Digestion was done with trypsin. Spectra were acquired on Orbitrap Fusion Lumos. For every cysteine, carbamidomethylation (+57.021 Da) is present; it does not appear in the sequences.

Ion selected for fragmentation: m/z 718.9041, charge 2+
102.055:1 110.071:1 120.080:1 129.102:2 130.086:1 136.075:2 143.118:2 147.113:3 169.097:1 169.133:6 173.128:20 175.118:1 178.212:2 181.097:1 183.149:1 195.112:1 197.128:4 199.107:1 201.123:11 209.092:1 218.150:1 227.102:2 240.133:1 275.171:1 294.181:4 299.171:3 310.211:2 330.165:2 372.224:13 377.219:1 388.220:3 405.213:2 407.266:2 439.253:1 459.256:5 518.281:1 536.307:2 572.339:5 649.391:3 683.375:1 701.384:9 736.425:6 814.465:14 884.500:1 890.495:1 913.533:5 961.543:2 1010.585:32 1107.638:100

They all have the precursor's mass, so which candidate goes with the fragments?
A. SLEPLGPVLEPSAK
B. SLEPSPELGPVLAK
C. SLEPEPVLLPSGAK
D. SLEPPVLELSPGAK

Best fit: D
The number of matched b and y ions is 7 for A, 6 for B, 9 for C and 14 for D.

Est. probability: 99%
Peak assignments:
- 1107.638: y11
- 1010.585: y10
- 173.128: a2
- 814.465: y8
- 372.224: y4
- 201.123: b2
- 701.384: y7
- 736.425: b7
- 169.133: internal PV-CO
- 459.256: y5
- 913.533: y9
- 572.339: y6
- 197.128: internal PV
- 294.181: internal PPV
- 147.113: y1
- 649.391: internal PPVLEL
- 536.307: internal PPVLE
- 330.165: b3
- 129.102: y1-H2O
- 227.102: internal EP
- 310.211: internal PVL
- 407.266: internal PPVL
- 102.055: E immonium
- 130.086: y1-NH3
- 439.253: internal PVLE
- 683.375: y7-H2O
- 209.092: internal EP-H2O
- 195.112: internal PP
- 218.150: y2
- 275.171: y3
- 199.107: internal EP-CO